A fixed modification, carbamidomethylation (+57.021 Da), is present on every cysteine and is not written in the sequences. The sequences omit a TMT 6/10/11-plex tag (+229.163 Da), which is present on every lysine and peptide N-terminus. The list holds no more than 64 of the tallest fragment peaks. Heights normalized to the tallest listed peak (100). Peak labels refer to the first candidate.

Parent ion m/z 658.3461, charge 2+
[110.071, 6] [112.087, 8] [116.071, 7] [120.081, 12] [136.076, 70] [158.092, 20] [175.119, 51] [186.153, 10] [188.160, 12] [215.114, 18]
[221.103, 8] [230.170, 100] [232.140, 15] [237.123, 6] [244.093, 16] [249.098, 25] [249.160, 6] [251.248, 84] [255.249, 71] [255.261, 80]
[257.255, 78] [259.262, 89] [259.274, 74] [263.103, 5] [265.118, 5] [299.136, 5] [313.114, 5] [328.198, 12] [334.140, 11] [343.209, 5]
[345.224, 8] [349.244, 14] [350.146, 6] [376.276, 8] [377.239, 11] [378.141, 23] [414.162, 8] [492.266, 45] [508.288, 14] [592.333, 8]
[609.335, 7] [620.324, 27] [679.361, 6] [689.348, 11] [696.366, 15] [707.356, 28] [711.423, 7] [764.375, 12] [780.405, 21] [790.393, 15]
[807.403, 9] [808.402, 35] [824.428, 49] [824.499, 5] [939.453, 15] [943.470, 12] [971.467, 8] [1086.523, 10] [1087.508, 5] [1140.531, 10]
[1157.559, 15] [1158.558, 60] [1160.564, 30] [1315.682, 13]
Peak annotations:
112.087 imm R-NH3
120.081 imm F
136.076 imm Y
158.092 y1-NH3
175.119 y1
215.114 y2-NH3
230.170 tag ion
232.140 y2
328.198 y3-NH3
345.224 y3
349.244 a1
377.239 b1
492.266 b2
508.288 y4
592.333 a3
609.335 y5
620.324 b3
679.361 a4
689.348 b4-H2O
696.366 y6
707.356 b4
780.405 a5
790.393 b5-H2O
807.403 y7-NH3
808.402 b5
824.428 y7
939.453 y8
943.470 a6
971.467 b6
1315.682 precursor
Putative IDs: {"FDQSTYLGR": "almost certain"}
Mods: only the fixed ones; Calculated mass: 1314.6771 Da; Precursor error: +0.4 ppm; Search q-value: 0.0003; From protein: Sidoreflexin (MGAL_10B056904, A0A8B6FBT1); Protein positions: 36-44; Observed mass: 1314.678 Da

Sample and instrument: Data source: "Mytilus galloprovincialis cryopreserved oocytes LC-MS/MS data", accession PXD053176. The sample was sourced from Mytilus galloprovincialis. Sample details: material: oocytes; multiplexed conditions: seawater control, DMSO 1.5 M, ethylene glycol 1.5 M, each cryoprotectant with flash freezing or monitored slow freezing; fraction: 4. Digestion: trypsin. Tandem mass spectra were obtained on LTQ Orbitrap Elite.